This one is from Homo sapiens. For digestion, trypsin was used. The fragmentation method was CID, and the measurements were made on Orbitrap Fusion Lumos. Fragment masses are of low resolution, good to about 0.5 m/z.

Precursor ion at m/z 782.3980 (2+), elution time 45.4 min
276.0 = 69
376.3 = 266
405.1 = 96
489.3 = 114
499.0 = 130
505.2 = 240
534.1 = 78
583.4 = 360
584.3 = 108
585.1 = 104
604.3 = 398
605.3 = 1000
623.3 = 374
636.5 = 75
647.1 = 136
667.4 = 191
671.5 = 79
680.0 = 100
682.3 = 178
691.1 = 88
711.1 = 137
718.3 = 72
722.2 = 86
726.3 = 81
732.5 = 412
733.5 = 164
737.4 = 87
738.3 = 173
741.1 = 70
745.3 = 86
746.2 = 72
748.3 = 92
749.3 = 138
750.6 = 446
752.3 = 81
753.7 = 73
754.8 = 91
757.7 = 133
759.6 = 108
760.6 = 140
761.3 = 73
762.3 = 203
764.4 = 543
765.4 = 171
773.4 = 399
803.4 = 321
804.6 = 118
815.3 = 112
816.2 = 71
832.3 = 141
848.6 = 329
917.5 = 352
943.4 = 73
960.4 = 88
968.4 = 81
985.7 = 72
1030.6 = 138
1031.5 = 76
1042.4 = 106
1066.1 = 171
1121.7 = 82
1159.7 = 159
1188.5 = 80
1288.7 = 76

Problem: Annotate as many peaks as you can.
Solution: 276.0 = b(2) | 376.3 = y(1) | 405.1 = b(3) | 505.2 = y(2) | 534.1 = b(4) | 604.3 = y(3) | 647.1 = b(5) | 732.5 = y(4) | 733.5 = y(4) 13C | 761.3 = b(6) | 773.4 = parent-H2O 2+ | 803.4 = y(5) | 804.6 = y(5) 13C | 815.3 = b(7)-NH3 | 816.2 = b(7)-NH3 13C | 832.3 = b(7) | 917.5 = y(6) | 943.4 = b(8)-NH3 | 960.4 = b(8) | 1030.6 = y(7) | 1042.4 = b(9)-NH3 | 1159.7 = y(8) | 1188.5 = b(10) | 1288.7 = y(9)

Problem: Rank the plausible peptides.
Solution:
* M(+15.99)QEELNAQVEK(+229.16), 0.99

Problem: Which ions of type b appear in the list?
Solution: b2, b3, b4, b5, b6, b7, b8 and b10.